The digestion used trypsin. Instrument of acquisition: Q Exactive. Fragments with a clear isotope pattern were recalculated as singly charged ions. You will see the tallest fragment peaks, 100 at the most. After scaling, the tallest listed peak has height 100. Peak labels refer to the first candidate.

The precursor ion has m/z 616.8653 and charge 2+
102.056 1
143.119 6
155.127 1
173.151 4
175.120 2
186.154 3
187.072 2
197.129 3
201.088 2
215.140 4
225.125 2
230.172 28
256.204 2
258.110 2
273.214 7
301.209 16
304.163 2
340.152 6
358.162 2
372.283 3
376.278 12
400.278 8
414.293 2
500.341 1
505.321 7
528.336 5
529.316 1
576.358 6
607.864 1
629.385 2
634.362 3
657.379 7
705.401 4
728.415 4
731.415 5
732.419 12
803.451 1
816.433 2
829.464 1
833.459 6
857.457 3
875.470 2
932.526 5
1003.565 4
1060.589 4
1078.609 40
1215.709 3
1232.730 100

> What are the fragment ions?
  376.278 y1
  505.321 y2
  576.358 y3
  705.401 y4
  833.459 y5
  932.526 y6
  301.209 b1
  400.278 b2
  528.336 b3
  657.379 b4
  728.415 b5
  857.457 b6
  816.433 y5-NH3
  273.214 a1
  372.283 a2
  500.341 a3
  629.385 a4
  829.464 a6
  607.864 prec-H2O++
  1232.730 prec
  102.056 immonium E
  230.172 whole tag

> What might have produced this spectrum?
(+229.16)-AVQEAEK(+229.16) - very strong, 99%

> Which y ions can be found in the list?
y1, y2, y3, y4, y5 and y6.

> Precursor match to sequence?
Computed m/z 616.8662, giving -1.4 ppm error.